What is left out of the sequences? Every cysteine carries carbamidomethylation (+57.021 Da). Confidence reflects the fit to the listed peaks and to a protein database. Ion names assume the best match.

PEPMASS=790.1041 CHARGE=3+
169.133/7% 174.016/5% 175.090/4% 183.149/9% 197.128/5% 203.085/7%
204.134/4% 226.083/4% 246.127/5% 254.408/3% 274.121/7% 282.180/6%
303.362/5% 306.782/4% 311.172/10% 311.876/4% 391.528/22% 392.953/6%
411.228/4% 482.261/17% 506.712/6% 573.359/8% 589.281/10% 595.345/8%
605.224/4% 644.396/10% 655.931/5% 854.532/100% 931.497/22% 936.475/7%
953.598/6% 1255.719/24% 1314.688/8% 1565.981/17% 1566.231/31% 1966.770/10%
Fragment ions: 573.359: y5, 644.396: y6 +A, 854.532: y8 +PI, 953.598: y9 +V, 1255.719: y12 +NST, 203.085: b2 +AM, 589.281: b5 +ICI, 175.090: a2, 169.133: internal-PV-28, 197.128: internal-PV, 246.127: internal-IC-28, 274.121: internal-IC, 282.180: internal-PIA, 311.172: internal-NPV, 482.261: internal-PIAAE, 595.345: internal-PIAAEI
Ranking: {"AMICIITNPVNSTVPIAAEILK": "highly likely"}
Calculated mass: 2367.2906 Da; Intensity explained: 57%; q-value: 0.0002; Measured neutral mass: 2367.290 Da; Stretches of unproven order: A1-M2, I3-I5, I6-V10, N11-T13, P15-I16, A18-K22

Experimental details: The sample was sourced from Schistosoma mansoni. Sample details: material: esophageal fragment of adult worm; time: adult, 45 days after mouse infection. Digested with trypsin. The instrument used was Q Exactive HF.